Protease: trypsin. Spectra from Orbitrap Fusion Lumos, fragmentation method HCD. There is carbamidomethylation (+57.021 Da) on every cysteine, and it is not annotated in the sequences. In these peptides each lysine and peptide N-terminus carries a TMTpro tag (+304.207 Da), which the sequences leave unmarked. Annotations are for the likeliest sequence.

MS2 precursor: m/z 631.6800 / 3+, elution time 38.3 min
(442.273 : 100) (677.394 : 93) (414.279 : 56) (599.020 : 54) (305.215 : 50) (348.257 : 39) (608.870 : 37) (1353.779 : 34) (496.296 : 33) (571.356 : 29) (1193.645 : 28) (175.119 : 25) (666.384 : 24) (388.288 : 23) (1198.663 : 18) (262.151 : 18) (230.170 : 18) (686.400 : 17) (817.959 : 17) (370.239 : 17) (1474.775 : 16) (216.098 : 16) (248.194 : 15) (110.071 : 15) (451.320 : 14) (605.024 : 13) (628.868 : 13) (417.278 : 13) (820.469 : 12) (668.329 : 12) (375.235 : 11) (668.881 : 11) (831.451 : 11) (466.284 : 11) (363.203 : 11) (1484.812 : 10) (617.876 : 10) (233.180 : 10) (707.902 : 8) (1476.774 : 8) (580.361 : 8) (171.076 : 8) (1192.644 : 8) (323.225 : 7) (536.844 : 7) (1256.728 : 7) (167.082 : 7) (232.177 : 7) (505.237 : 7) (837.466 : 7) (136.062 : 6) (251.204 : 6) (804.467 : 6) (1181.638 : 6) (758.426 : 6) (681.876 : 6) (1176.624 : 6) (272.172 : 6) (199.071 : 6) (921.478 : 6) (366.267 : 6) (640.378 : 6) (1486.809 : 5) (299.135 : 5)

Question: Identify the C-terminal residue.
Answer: Lysine, K.

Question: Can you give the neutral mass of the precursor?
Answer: Applying (m/z − 1.00728) × 3 yields 1892.018 Da.

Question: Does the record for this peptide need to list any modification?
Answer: Yes. On the peptide: phosphorylation on S5.

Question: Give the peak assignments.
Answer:
y1+ 451.320
y2+ 580.361
y6++ 496.296
b1+ 442.273
y4-NH3+ 820.469
y9-H3PO4+ 1256.728
y9-H3PO4++ 628.868
y10-H3PO4+ 1353.779
y10-H3PO4++ 677.394
b5-H3PO4+ 804.467
a1+ 414.279
prec-H3PO4+++ 599.020
imm(H) 110.071
whole tag 305.215

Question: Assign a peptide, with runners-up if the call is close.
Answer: HPPVS(+79.97)PGRTEK
Estimated probability: 0.95

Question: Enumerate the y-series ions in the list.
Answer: y1, y2 and y6.

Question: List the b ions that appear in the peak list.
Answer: b1.

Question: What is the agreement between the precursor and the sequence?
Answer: Error +0.8 ppm vs. calculated m/z 631.6795.